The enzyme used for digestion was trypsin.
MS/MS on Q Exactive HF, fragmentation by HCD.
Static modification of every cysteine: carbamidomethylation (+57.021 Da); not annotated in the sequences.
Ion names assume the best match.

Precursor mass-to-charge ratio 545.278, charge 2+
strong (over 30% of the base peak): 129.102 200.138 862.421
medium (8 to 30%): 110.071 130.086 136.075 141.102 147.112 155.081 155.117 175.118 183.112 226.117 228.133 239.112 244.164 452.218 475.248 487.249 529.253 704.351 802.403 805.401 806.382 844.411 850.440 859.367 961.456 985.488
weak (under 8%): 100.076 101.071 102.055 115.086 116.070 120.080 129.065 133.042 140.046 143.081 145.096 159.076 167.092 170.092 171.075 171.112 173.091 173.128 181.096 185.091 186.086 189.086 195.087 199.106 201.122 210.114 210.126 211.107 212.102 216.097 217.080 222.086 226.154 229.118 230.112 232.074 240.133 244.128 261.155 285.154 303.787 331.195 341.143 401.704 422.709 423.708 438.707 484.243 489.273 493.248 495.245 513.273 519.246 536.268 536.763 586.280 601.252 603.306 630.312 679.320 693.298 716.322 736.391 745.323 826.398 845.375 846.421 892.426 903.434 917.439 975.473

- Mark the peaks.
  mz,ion
101.071,immonium Q
129.102,y1-H2O
130.086,y1-NH3
147.112,y1
159.076,internal-GT
171.112,internal-LG
185.091,internal-SP
186.086,internal-QG
200.138,a2
211.107,b2-NH3
212.102,internal-TQ-H2O
226.154,y2-H2O
228.133,b2
230.112,internal-TQ
244.164,y2
285.154,b3
331.195,y3
422.709,y9-H2O²⁺
475.248,y5
487.249,b5
536.268,parent-H2O²⁺
536.763,parent-NH3²⁺
586.280,y6-NH3
603.306,y6
704.351,y7
805.401,y8
844.411,y9-H2O
862.421,y9

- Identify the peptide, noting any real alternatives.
  NLGTTQGSSPK (confidence 0.99)

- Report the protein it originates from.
  Beta,beta-carotene 9',10'-oxygenase-like (LOC116295436, A0A6P8HRU3, Actinia tenebrosa), residues 194 to 204.

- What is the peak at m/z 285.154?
  The signal at m/z 285.154 is annotated b3: the first 3 residues (NLG), charge 1+.

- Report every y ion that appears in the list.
  y1, y2, y3, y5, y6, y7, y8 and y9.